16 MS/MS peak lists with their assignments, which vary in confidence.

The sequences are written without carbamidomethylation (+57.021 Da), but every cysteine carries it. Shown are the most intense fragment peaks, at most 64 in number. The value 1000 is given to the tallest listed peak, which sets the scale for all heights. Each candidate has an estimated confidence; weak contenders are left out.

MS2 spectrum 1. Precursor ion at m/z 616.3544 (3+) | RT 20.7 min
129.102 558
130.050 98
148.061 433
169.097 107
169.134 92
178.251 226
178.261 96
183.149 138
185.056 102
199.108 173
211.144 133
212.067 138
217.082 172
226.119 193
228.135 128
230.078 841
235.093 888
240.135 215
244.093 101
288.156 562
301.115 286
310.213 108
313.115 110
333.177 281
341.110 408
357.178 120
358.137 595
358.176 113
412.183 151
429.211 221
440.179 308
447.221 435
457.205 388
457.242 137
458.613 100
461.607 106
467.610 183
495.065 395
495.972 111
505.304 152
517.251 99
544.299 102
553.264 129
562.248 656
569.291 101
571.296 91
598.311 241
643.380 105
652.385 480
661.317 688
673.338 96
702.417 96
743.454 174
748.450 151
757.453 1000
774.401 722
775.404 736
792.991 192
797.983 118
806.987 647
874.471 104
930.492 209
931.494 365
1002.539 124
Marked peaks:
148.061 → y1
235.093 → y2
544.299 → y5
652.385 → b12^2
757.453 → b14^2
806.987 → b15^2
130.050 → y1-18
217.082 → y2-18
643.380 → b12-18^2
797.983 → b15-18^2
310.213 → int VPL
ID: VNRIKHSKPGSVPLVSE
Confidence: probable
Mods: none | Intensity explained: 24% | Backbone bonds with an ion: 4 of 16 | From protein: DDB1- and CUL4-associated factor 13 (DCAF13, Q9NV06) | Order not shown by the fragments: V1-V12, P13-L14

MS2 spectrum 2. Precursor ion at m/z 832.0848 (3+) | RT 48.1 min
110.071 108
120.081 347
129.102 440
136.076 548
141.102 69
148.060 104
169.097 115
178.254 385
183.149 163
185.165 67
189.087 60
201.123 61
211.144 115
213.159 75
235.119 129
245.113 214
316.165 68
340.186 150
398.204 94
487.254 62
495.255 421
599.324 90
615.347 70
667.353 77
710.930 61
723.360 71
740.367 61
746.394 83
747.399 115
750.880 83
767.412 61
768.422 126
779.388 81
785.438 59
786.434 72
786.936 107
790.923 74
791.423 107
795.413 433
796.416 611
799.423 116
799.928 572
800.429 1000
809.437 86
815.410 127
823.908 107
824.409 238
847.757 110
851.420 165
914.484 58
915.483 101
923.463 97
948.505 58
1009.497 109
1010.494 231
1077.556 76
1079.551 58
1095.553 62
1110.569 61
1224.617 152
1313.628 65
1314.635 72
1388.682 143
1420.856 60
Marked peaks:
148.060 → y1
398.204 → y3
495.255 → y4
723.360 → y6
851.420 → y7
1009.497 → y9
667.353 → b5
795.413 → b6
110.071 → imm H
120.081 → imm F
136.076 → imm Y
ID: RSIYFQPPSFYVSAQDLPHIE
Confidence: probable
Mods: none | Intensity explained: 24% | Backbone bonds with an ion: 8 of 20 | From protein: Apoptosis-inducing factor 1, mitochondrial (AIFM1, O95831) | Order not shown by the fragments: R1-F5, P7-V12, S13-A14, D16-L17, H19-I20

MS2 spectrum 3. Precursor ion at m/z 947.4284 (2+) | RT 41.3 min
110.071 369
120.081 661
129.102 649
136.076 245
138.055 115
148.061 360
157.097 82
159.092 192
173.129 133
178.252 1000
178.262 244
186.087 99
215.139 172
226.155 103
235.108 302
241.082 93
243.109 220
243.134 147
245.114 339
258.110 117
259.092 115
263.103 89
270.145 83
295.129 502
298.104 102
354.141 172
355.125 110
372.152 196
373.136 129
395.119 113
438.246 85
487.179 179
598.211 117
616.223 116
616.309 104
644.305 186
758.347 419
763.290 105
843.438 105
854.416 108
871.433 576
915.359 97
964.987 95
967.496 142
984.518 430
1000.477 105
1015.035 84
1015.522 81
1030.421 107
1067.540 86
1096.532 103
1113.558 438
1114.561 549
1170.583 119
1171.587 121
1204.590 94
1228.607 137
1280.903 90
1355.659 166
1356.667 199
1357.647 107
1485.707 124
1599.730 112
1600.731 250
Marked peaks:
148.061 → y1
295.129 → y2
243.134 → b2
644.305 → b5
758.347 → b6
871.433 → b7
984.518 → b8
1113.558 → b9
1170.583 → b10
1355.659 → b12
1599.730 → b14
763.290 → y7-18
967.496 → b8-17
1096.532 → b9-17
215.139 → a2
616.309 → a5
843.438 → a7
186.087 → int GQ
235.108 → int DF-28
243.109 → int GGQ
258.110 → int QE
263.103 → int DF
355.125 → int QED-18
372.152 → int EGGQ
373.136 → int QED
110.071 → imm H
120.081 → imm F
136.076 → imm Y
1114.561 → b9+i
1171.587 → b10+i
1356.667 → b12+i
ID: IETYHNLLEGGQEDFE
Confidence: secure
Mods: none | Intensity explained: 58% | Backbone bonds with an ion: 10 of 15 | From protein: Keratin, type I cytoskeletal 9 (KRT9, P35527) | Order not shown by the fragments: I1-E2, T3-H5, G11-Q12, E13-D14

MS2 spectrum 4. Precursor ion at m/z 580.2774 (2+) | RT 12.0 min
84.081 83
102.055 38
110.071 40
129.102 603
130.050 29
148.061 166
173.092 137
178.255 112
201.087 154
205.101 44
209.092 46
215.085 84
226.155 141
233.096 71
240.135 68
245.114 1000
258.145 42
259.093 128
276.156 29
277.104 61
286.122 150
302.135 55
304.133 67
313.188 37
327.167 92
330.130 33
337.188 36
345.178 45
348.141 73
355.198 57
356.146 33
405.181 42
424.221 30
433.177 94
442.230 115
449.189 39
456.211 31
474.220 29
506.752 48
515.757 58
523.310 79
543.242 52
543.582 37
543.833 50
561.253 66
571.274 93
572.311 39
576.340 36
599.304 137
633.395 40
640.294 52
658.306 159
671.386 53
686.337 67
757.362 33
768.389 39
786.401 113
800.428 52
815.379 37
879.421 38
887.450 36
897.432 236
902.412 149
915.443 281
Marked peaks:
148.061 → y1
245.114 → y2
599.304 → y5
686.337 → y6
815.379 → y7
902.412 → y8
515.757 → y9^2
130.050 → b1
258.145 → b2
345.178 → b3
474.220 → b4
561.253 → b5
658.306 → b6
786.401 → b7
915.443 → b8
506.752 → b9^2
356.146 → y3-18
240.135 → b2-18
327.167 → b3-18
456.211 → b4-18
543.242 → b5-18
640.294 → b6-18
768.389 → b7-18
897.432 → b8-18
102.055 → a1
887.450 → a8
571.274 → parent-18^2
226.155 → int PK
313.188 → int SPK
337.188 → int PKE-18
355.198 → int PKE
442.230 → int ESPK
84.081 → imm K-17
ID: (ac)-SKSESPKEPE
Confidence: secure
Mods: acetylation on the N-terminus | Intensity explained: 59% | Backbone bonds with an ion: 9 of 9 | Order not shown by the fragments: none

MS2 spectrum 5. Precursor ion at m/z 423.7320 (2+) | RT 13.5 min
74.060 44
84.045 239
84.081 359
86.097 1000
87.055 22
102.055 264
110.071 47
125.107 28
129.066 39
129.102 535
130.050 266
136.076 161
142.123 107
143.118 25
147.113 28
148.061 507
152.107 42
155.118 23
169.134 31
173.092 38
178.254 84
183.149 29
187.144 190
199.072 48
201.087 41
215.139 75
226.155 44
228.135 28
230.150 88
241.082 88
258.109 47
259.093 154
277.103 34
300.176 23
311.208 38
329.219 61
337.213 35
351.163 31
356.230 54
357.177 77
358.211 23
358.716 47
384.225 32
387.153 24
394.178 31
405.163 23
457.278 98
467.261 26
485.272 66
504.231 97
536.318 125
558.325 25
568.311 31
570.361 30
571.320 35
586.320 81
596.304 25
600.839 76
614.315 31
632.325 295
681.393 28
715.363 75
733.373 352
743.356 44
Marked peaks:
148.061 → y1
277.103 → y2
405.163 → y4
504.231 → y5
632.325 → y6
733.373 → y7
215.139 → b2
570.361 → b6
130.050 → y1-18
259.093 → y2-18
387.153 → y4-18
614.315 → y6-18
715.363 → y7-18
681.393 → b7-18
187.144 → a2
129.066 → int GA
173.092 → int AE-28
201.087 → int AE
228.135 → int VGA
230.150 → int TK
258.109 → int GAE
311.208 → int TKV-18
329.219 → int TKV
356.230 → int KVGA
357.177 → int VGAE
74.060 → imm T
84.045 → imm E-18
84.081 → imm K-17
86.097 → imm L/I
102.055 → imm E
ID: LTKVGAEE
Confidence: secure
Mods: none | Intensity explained: 68% | Backbone bonds with an ion: 6 of 7 | From protein: Ribosomal RNA processing protein 1 homolog A (RRP1, P56182) | Order not shown by the fragments: G5-A6

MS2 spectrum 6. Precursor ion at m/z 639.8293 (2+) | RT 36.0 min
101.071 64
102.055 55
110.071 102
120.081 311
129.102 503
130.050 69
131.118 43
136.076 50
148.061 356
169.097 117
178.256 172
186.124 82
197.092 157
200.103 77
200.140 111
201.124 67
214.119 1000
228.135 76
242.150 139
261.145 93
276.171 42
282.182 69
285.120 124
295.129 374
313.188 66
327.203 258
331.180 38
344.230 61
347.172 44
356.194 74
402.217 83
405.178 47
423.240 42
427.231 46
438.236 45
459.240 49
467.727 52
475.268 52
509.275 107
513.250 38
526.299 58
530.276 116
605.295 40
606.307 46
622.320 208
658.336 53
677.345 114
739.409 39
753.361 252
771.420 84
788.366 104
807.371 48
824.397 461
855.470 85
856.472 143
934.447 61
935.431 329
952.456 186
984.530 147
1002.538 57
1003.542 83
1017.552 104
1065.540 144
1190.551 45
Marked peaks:
148.061 → y1
295.129 → y2
622.320 → y5
753.361 → y6
824.397 → y7
952.456 → y8
1065.540 → y9
214.119 → b2
327.203 → b3
526.299 → b5
856.472 → b8
984.530 → b9
130.050 → y1-18
405.178 → y3-18
605.295 → y5-17
807.371 → y7-17
934.447 → y8-18
935.431 → y8-17
467.727 → y8-18^2
197.092 → b2-17
438.236 → b4-17
509.275 → b5-17
186.124 → a2
200.103 → int QA
200.140 → int KA
228.135 → int NL
242.150 → int LQ
313.188 → int LQA
331.180 → int AMK
347.172 → int AQF
356.194 → int NLQ
402.217 → int AMKA
427.231 → int NLQA
459.240 → int QAMK
475.268 → int KAQF
101.071 → imm Q
102.055 → imm E
120.081 → imm F
ID: VNLQAMKAQFE
Confidence: secure
Mods: none | Intensity explained: 71% | Backbone bonds with an ion: 8 of 10 | From protein: Myosin-9 (MYH9, P35579) | Order not shown by the fragments: V1-N2, K7-A8

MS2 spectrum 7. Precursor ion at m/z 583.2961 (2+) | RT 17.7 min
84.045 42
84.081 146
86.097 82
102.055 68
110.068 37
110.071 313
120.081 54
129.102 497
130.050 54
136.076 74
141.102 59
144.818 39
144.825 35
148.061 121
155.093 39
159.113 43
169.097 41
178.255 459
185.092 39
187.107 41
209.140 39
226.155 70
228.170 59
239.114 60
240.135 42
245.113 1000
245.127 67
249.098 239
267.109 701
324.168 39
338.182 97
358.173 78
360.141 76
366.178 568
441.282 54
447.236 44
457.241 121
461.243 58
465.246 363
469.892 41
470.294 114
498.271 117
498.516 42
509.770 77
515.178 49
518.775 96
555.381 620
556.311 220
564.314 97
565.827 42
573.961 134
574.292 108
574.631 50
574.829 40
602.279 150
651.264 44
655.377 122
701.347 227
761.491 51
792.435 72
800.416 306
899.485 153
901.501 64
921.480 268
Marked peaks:
148.061 → y1
245.113 → y2
360.141 → y3
602.279 → y5
701.347 → y6
800.416 → y7
899.485 → y8
518.775 → y9^2
130.050 → b1
267.109 → b2
366.178 → b3
465.246 → b4
564.314 → b5
921.480 → b8
461.243 → b8^2
509.770 → b9^2
249.098 → b2-18
447.236 → b4-18
102.055 → a1
239.114 → a2
338.182 → a3
574.292 → parent-18^2
228.170 → int VK
358.173 → int KND
441.282 → int VVKN
457.241 → int VKND
84.045 → imm E-18
84.081 → imm K-17
110.071 → imm H
ID: (ac)-SHVVVKNDPE
Confidence: secure
Mods: acetylation on the N-terminus | Intensity explained: 61% | Backbone bonds with an ion: 8 of 9 | From protein: ATP-dependent RNA helicase DDX3Y (DDX3Y, O15523) | Order not shown by the fragments: K6-N7

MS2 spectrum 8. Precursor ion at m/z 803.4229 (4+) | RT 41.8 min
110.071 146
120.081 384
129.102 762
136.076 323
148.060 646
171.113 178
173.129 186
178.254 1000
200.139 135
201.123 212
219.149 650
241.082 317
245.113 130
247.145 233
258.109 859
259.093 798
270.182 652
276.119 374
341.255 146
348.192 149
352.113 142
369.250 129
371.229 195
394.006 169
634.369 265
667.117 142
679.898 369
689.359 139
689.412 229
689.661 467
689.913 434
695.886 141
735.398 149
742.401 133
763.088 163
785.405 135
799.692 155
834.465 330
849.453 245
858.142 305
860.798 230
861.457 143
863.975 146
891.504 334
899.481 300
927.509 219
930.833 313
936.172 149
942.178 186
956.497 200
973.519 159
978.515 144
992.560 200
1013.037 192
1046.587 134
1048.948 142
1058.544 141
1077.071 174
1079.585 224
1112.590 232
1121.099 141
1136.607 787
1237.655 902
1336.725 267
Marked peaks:
148.060 → y1
276.119 → y2
1058.544 → y9
247.145 → b2
348.192 → b3
1046.587 → b9
785.405 → b14^2
849.453 → b15^2
956.497 → b17^2
1013.037 → b18^2
1077.071 → b19^2
1112.590 → b20^2
860.798 → b23^3
258.109 → y2-18
259.093 → y2-17
219.149 → a2
120.081 → imm F
136.076 → imm Y
ID: FVTIKKDVDGAYMTKVDLQAKLDNLQQE
Confidence: probable
Mods: none | Intensity explained: 32% | Backbone bonds with an ion: 12 of 27 | From protein: Keratin, type II cytoskeletal 1 (KRT1, P04264) | Order not shown by the fragments: F1-V2, I4-D9, G10-T14, V16-D17, K21-D23, N24-Q26

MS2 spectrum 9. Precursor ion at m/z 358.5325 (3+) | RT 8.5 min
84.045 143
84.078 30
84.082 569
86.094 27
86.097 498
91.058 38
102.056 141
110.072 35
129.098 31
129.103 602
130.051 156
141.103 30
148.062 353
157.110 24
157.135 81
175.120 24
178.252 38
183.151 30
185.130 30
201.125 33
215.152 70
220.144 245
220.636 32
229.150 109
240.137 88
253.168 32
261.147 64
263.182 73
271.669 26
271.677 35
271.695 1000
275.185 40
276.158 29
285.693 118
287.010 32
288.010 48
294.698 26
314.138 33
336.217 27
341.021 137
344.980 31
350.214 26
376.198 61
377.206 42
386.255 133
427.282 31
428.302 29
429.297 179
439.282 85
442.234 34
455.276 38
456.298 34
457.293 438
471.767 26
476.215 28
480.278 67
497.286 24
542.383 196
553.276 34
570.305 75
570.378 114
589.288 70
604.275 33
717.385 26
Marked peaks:
148.062 → y1
276.158 → y2
377.206 → y3
589.288 → y5
717.385 → y6
130.051 → y1-18
84.045 → imm E-18
84.082 → imm K-17
102.056 → imm E
ID: KVEKPDTKE
Confidence: probable
Mods: none | Intensity explained: 22% | Backbone bonds with an ion: 5 of 8 | From protein: Large ribosomal subunit protein eL6 (RPL6, Q02878) | Order not shown by the fragments: K1-E3, P5-D6

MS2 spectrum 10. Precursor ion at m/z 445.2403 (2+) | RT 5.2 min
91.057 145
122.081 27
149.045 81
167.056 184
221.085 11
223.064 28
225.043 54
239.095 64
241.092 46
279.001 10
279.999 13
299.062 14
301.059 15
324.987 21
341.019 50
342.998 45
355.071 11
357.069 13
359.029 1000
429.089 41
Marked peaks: nothing assigned
ID: NDQKKKE
Confidence: uncertain

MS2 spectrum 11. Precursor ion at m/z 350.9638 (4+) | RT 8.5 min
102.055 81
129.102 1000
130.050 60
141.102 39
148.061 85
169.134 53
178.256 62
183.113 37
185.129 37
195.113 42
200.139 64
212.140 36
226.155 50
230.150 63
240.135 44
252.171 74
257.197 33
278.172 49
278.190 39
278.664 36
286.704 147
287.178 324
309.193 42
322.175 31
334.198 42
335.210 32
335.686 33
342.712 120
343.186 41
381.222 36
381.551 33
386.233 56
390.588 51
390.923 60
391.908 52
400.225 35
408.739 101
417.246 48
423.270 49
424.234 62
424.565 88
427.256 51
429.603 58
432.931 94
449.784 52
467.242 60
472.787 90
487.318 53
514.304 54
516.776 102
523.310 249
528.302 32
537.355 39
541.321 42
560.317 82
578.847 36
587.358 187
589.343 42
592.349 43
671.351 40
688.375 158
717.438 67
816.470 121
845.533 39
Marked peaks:
148.061 → y1
560.317 → y4
688.375 → y5
816.470 → y6
408.739 → y6^2
472.787 → y7^2
523.310 → y8^2
587.358 → y9^2
391.908 → y9^3
429.603 → y10^3
130.050 → y1-18
671.351 → y5-17
335.686 → y5-18^2
400.225 → y6-17^2
514.304 → y8-18^2
578.847 → y9-17^2
200.139 → a2
541.321 → int KQQR
102.055 → imm E
ID: NLKTKKQQRKE
Confidence: secure
Mods: none | Intensity explained: 31% | Backbone bonds with an ion: 8 of 10 | From protein: Large ribosomal subunit protein uL29 (RPL35, P42766) | Order not shown by the fragments: Q8-K10

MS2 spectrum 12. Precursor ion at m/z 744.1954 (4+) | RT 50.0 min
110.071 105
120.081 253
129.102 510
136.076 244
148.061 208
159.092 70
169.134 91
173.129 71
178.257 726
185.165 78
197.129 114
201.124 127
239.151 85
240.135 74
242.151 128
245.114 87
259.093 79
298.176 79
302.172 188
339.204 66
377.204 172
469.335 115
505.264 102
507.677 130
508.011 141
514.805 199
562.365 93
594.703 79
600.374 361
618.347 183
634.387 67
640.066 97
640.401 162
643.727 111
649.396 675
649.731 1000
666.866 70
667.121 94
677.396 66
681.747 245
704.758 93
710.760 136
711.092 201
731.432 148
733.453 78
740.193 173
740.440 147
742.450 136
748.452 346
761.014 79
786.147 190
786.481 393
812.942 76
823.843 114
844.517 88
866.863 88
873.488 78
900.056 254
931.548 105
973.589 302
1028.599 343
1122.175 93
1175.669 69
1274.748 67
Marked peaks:
148.061 → y1
377.204 → y3
505.264 → y4
618.347 → y5
731.432 → y6
844.517 → y7
931.548 → y8
1028.599 → y9
514.805 → y9^2
1175.669 → y10
469.335 → b12^3
761.014 → b13^2
507.677 → b13^3
900.056 → b15^2
600.374 → b15^3
973.589 → b16^2
649.396 → b16^3
681.747 → b17^3
710.760 → b18^3
1122.175 → b19^2
748.452 → b19^3
786.147 → b20^3
823.843 → b21^3
173.129 → int SL-28
201.124 → int SL
242.151 → int LQ
298.176 → int PSL
120.081 → imm F
136.076 → imm Y
508.011 → b13^3+i
649.731 → b16^3+i
711.092 → b18^3+i
786.481 → b20^3+i
ID: RLLRKKLAKKGIDYDFPSLILQKTE
Confidence: probable
Mods: none | Intensity explained: 64% | Backbone bonds with an ion: 11 of 24 | From protein: MKI67 FHA domain-interacting nucleolar phosphoprotein (NIFK, Q9BYG3) | Order not shown by the fragments: R1-I12, Y14-D15, K23-T24

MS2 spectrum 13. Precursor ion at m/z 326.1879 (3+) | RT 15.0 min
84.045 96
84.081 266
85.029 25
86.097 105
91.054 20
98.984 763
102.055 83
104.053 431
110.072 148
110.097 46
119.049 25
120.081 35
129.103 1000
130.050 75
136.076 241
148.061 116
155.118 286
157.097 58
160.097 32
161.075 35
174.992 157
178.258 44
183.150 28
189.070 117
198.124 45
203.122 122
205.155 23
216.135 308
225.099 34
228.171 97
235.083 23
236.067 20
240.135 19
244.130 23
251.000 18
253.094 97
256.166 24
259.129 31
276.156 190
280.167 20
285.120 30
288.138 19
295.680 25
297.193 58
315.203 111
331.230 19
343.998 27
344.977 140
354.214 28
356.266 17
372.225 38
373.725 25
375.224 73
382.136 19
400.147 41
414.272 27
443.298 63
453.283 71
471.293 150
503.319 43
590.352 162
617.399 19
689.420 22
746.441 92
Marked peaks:
148.061 → y1
276.156 → y2
375.224 → y3
503.319 → y4
590.352 → y5
295.680 → y5^2
689.420 → y6
746.441 → y7
373.725 → y7^2
288.138 → b3
130.050 → y1-18
259.129 → y2-17
203.122 → a2
244.130 → int GVS
297.193 → int VSK-18
315.203 → int VSK
356.266 → int KVK
372.225 → int GVSK
414.272 → int VSKV
443.298 → int SKVK
84.045 → imm E-18
84.081 → imm K-17
102.055 → imm E
104.053 → imm M
ID: VMGVSKVKE
Confidence: secure
Mods: none | Intensity explained: 33% | Backbone bonds with an ion: 7 of 8 | From protein: Beta-casein (CSN2, P02666) | Order not shown by the fragments: V1-M2

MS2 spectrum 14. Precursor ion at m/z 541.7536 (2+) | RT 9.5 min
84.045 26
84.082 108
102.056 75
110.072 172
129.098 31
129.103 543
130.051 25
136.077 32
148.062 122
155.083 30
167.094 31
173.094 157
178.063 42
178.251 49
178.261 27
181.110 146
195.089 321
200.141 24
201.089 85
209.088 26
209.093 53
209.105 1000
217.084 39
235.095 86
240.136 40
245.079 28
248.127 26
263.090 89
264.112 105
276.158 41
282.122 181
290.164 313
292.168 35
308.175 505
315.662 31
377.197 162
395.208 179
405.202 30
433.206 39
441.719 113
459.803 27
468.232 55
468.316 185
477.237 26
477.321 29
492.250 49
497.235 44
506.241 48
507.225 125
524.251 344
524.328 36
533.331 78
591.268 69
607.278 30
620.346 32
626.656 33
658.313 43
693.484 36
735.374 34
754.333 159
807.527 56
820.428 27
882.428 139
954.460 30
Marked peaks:
148.062 → y1
263.090 → y2
591.268 → y5
754.333 → y6
882.428 → y7
441.719 → y7^2
506.241 → y8^2
201.089 → b2
492.250 → b4
620.346 → b5
820.428 → b7
468.232 → b8^2
130.051 → y1-18
245.079 → y2-18
433.206 → y7-17^2
497.235 → y8-18^2
173.094 → a2
84.045 → imm E-18
84.082 → imm K-17
102.056 → imm E
136.077 → imm Y
ID: AEKYKAEDE
Confidence: secure
Mods: none | Intensity explained: 22% | Backbone bonds with an ion: 7 of 8 | Order not shown by the fragments: A6-E7

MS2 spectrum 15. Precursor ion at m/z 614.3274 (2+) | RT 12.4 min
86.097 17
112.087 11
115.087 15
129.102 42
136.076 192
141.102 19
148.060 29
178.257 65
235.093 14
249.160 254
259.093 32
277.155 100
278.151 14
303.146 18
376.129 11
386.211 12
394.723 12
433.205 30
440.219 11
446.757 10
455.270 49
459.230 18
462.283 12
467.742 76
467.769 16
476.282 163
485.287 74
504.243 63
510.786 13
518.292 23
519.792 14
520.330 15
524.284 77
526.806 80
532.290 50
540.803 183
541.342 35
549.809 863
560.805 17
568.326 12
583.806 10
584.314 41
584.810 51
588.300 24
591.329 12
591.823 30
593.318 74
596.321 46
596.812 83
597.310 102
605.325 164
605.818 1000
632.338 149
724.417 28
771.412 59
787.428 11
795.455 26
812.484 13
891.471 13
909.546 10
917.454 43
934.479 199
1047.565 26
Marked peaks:
148.060 → y1
433.205 → y3
504.243 → y4
632.338 → y5
394.723 → y6^2
277.155 → b2
440.219 → b3
596.321 → b4
724.417 → b5
795.455 → b6
476.282 → b7^2
540.803 → b8^2
259.093 → y2-18
771.412 → y6-17
386.211 → y6-17^2
934.479 → y7-17
467.742 → y7-17^2
1047.565 → y8-17
524.284 → y8-17^2
467.769 → b7-17^2
532.290 → b8-17^2
249.160 → a2
568.326 → a4
605.325 → parent-18^2
605.818 → parent-17^2
485.287 → int KARE
86.097 → imm L/I
112.087 → imm R-17
136.076 → imm Y
ID: YLYRKAREE
Confidence: secure
Mods: none | Intensity explained: 63% | Backbone bonds with an ion: 7 of 8 | From protein: U3 small nucleolar ribonucleoprotein protein IMP4 (IMP4, Q96G21) | Order not shown by the fragments: Y1-L2

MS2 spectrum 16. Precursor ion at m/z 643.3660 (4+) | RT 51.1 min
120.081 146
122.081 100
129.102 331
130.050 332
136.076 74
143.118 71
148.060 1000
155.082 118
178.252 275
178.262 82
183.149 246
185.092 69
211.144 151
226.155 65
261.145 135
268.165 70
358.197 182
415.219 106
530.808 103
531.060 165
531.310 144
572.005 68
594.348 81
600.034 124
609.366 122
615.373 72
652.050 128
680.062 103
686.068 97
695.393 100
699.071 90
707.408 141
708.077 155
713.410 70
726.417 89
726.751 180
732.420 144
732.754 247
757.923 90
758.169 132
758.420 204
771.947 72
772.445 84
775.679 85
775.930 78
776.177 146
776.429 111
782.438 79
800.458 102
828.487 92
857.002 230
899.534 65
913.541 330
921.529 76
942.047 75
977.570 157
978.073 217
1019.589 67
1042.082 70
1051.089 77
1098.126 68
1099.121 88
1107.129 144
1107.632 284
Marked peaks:
148.060 → y1
261.145 → y2
358.197 → y3
415.219 → y4
211.144 → b2
782.438 → b7
771.947 → b13^2
828.487 → b14^2
857.002 → b15^2
913.541 → b16^2
609.366 → b16^3
977.570 → b17^2
652.050 → b17^3
1107.129 → b20^2
130.050 → y1-18
1019.589 → b18-17^2
1098.126 → b20-18^2
183.149 → a2
155.082 → int GP
226.155 → int PK
268.165 → int GPL
136.076 → imm Y
772.445 → b13^2+i
978.073 → b17^2+i
1107.632 → b20^2+i
ID: IPKDSLQKYLKDLLGIQTTGPLE
Confidence: secure
Mods: none | Intensity explained: 50% | Backbone bonds with an ion: 11 of 22 | From protein: Acyl-CoA dehydrogenase family member 10 (ACAD10, Q6JQN1) | Order not shown by the fragments: I1-P2, K3-Q7, K8-L13

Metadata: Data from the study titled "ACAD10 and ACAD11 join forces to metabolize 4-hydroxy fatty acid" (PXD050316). The material is from Homo sapiens. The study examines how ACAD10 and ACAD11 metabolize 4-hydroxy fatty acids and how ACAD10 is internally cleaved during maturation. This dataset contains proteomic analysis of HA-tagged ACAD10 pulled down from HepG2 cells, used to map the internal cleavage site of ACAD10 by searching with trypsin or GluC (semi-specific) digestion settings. Sample conditions: material: cell lysate affinity pull-down; extract: anti-HA pull-down. The proteins were cleaved with Glu-C. Instrument used: Orbitrap Fusion Lumos. Fragmentation used: HCD.